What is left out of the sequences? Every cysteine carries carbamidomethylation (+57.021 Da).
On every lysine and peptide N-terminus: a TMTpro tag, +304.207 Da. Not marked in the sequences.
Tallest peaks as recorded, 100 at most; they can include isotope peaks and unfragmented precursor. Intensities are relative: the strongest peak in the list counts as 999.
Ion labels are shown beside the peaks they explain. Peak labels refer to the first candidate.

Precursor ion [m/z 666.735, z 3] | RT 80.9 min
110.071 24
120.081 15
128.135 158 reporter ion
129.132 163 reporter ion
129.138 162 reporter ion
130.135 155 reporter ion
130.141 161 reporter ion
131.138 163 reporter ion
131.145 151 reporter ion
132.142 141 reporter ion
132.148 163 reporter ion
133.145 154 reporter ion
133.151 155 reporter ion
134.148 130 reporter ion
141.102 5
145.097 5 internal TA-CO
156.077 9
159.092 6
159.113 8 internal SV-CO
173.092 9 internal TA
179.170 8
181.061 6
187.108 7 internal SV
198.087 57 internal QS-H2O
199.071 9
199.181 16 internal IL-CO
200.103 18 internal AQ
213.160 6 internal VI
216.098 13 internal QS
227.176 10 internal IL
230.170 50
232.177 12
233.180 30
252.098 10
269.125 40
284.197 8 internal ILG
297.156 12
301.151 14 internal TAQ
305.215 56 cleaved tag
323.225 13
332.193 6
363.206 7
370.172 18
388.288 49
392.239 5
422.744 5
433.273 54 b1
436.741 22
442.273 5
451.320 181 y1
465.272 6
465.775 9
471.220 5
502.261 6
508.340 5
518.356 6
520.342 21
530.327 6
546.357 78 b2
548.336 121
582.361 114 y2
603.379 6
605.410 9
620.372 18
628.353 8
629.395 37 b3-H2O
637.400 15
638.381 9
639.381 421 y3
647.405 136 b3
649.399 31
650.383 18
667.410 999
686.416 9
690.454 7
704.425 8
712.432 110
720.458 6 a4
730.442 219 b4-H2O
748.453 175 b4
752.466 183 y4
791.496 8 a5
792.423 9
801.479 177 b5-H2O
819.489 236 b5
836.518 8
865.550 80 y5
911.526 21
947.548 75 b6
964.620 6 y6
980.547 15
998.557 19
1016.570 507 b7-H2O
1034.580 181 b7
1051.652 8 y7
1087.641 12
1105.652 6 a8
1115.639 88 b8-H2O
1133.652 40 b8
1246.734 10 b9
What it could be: {"QITTAQSVILGMK": "confident, 99%"}
Monoisotopic mass: 1997.1840 Da
Share of listed intensity explained: 73%
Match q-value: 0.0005
Source protein: NACHT and WD repeat domain containing 2 (Nwd2, A0A0G2JZT1)
Protein positions: 1016-1028
Protein's organism: Rattus norvegicus
Precursor neutral mass: 1997.183 Da

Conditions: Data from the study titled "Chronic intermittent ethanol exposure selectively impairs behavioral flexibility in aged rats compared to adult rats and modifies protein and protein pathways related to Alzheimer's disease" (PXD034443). Sample origin: Rattus norvegicus. Digest: trypsin. Instrument used: Q Exactive HF.